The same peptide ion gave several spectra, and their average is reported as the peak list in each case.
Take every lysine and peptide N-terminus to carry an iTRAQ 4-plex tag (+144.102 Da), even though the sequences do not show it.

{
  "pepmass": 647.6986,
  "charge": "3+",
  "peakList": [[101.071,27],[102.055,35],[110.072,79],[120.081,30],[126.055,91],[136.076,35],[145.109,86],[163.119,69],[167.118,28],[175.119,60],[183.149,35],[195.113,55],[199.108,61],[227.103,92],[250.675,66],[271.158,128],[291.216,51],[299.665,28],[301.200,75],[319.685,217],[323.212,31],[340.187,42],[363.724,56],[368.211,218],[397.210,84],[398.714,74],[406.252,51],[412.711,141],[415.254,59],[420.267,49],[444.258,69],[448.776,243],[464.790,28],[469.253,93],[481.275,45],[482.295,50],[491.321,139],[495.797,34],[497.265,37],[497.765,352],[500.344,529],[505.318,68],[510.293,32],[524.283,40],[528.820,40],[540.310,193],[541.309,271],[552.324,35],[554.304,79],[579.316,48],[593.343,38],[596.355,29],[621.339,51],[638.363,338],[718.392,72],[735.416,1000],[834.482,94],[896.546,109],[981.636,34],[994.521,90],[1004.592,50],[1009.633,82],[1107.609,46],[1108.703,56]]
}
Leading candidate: KT(ph)PELGIVPPPPTAR [99%]
Calculated monoisotopic mass: 1940.0740 Da | Explained intensity: 78% | Bonds covered: 10 of 14 | Residues whose order the peaks leave open: K1-T2, P3-E4, P12-A14
Fragment matches: y_1 (175.119), y_4 (444.258), y_5 (541.309), y_5^2 (271.158), y_6 (638.363), y_6^2 (319.685), y_7 (735.416), y_7^2 (368.211), y_8 (834.482), y_10 (1004.592), b_2^2 (299.665), b_4^2 (412.711), b_5^2 (469.253), b_6 (994.521), b_6^2 (497.765), b_7 (1107.609), b_7^2 (554.304), y_5-17 (524.283), y_6-17 (621.339), y_7-17 (718.392), b_2-98 (500.344), b_2-98^2 (250.675), b_4-98^2 (363.724), b_5-98^2 (420.267), b_6-98 (896.546), b_6-98^2 (448.776), b_7-98 (1009.633), b_7-98^2 (505.318), b_8-98 (1108.703), internal PP-28 (167.118), internal PP (195.113), internal PT (199.108), internal PE (227.103), internal PEL (340.187), internal PELG (397.210), internal PELGI (510.293), E immonium (102.055), intact tag (145.109)

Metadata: The specimen is from Mus musculus. Peptides were fragmented with HCD.